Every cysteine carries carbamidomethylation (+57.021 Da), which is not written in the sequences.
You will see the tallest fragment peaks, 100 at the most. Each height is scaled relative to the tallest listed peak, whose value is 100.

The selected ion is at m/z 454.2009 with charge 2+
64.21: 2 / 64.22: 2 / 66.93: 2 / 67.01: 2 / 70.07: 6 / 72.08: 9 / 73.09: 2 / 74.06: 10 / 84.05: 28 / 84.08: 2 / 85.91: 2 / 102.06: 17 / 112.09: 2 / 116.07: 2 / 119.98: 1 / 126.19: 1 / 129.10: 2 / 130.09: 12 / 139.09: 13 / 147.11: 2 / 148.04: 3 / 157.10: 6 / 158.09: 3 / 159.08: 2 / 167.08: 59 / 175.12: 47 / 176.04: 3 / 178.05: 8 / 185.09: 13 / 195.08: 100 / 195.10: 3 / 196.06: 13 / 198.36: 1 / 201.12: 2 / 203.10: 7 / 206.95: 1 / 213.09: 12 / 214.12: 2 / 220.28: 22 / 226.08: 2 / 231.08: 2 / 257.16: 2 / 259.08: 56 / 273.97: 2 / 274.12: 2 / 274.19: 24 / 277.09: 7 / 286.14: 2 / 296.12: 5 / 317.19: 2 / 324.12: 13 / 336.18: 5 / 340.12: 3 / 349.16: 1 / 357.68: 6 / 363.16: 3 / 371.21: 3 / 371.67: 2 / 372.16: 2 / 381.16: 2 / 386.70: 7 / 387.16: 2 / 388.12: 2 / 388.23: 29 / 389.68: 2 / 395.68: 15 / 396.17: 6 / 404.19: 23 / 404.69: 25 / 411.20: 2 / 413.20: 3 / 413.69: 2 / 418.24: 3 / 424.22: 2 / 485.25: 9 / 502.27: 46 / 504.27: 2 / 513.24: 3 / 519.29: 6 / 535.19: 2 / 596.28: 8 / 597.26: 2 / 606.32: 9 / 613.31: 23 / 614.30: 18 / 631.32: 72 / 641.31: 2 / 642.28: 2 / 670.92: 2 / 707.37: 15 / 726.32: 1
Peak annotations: immonium V 72.08 | immonium V 13C 73.09 | immonium E-H2O 84.05 | a1 102.06 | immonium R-NH3 112.09 | y1-NH3 158.09 | y1 175.12 | b2-CH4SO 213.09 | int NV 214.12 | y2-NH3 257.16 | b2-H2O 259.08 | y2 274.19 | b2 277.09 | y6-CH4SO++ 357.68 | y3-NH3 371.21 | y6-NH3++ 381.16 | b3-H2O 388.12 | y3 388.23 | y6++ 389.68 | y4-NH3 485.25 | y4 502.27 | y5-H2O 613.31 | y5 631.32
Rank 1: EM[Oxidation]ENNVR
Match confidence: 0.99
Formula: C34H58N12O15S | Calculated monoisotopic mass: 906.3865 Da | Share of listed intensity explained: 44% | Bonds covered: 6 of 6 | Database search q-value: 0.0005 | Taxon: Drosophila melanogaster | Neutral mass: 906.387 Da

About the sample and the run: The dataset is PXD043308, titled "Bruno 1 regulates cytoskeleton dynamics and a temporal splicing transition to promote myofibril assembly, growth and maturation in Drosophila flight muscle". Derived from Drosophila melanogaster. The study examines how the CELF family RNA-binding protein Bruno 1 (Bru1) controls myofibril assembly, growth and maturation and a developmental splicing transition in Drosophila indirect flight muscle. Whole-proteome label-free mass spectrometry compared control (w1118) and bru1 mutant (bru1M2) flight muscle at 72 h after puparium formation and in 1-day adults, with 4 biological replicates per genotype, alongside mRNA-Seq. Dissected flight muscle (30 flies per sample) processed with iST kit (trypsin); peptides separated on 25 cm C18 nanoLC column, 100 min gradient; Q Exactive HF, data-dependent top-10 acquisition, label-free. The sample: material: flight muscle. Digestion: trypsin. Tandem mass spectra were obtained on Q Exactive HF by means of HCD fragmentation.